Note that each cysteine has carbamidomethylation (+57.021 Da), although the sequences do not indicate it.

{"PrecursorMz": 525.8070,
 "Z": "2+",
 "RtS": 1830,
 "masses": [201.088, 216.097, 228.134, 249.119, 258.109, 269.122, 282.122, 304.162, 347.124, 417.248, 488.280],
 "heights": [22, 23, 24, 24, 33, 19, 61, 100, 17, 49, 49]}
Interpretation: no confident match
Neutral mass: 1049.599 Da

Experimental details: The sample: extract: tryptic peptide digest. For digestion, trypsin was used. Data acquired on timsTOF HT.